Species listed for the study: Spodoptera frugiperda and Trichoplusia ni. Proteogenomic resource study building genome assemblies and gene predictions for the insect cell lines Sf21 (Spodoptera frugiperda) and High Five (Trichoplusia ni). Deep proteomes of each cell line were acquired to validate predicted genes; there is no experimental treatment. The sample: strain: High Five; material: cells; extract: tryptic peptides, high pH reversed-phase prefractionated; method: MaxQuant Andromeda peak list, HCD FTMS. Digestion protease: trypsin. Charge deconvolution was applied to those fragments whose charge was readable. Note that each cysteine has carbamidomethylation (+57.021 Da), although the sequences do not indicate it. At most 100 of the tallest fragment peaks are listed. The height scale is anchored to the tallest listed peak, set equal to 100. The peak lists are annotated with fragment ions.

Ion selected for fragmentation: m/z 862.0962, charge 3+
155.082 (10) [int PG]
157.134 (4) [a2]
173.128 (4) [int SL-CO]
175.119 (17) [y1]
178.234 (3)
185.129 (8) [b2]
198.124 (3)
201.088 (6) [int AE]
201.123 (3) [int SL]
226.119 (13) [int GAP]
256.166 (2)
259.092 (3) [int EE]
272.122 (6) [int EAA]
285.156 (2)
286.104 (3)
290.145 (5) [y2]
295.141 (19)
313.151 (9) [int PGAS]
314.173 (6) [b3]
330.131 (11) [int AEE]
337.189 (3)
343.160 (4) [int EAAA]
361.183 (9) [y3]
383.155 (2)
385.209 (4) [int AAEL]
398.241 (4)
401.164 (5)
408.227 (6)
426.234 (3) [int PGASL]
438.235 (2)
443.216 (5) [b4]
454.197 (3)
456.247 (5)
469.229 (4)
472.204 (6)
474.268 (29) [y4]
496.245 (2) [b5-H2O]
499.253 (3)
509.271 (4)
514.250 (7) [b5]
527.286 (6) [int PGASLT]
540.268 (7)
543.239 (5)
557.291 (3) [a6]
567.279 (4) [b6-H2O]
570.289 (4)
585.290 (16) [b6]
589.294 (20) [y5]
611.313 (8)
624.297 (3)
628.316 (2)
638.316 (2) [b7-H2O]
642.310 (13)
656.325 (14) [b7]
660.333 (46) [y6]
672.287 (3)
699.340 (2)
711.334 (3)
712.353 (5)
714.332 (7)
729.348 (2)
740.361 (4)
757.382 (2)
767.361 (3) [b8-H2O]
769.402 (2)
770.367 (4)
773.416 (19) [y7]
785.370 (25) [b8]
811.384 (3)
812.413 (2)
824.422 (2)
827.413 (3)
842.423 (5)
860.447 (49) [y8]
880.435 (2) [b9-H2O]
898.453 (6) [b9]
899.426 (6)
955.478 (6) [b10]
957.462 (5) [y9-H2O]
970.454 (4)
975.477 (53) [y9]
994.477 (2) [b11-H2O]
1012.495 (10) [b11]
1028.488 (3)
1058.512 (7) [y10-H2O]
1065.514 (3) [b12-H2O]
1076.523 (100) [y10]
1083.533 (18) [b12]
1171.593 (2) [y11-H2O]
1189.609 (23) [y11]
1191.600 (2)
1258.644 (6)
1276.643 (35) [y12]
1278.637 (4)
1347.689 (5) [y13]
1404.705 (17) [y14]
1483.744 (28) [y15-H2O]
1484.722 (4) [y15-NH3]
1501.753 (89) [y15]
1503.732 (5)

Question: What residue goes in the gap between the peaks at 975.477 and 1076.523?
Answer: The observed gap, 101.046, agrees with the residue mass of threonine (T), 101.048.

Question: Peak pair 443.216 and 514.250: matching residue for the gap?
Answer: Here the gap is 71.034, a match for alanine (A) with its residue mass of 71.037.

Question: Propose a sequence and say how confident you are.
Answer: LAEEAAAELGGAPGASLTDSLADLADR
Confidence: 99%
Alternative assignments: none in contention

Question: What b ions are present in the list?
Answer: b2, b3, b4, b5, b6, b7, b8, b9, b10, b11 and b12.

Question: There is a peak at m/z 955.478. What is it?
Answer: m/z 955.478 = b10; the first 10 residues (LAEEAAAELG), charge 1+.

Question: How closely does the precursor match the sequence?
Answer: The theoretical value, m/z 862.0961, yields a relative error of +0.1 ppm.

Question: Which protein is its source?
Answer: Laminin subunit gamma-1 (LOC113499965, A0A7E5W6Z5, Trichoplusia ni), residues 1091 to 1117.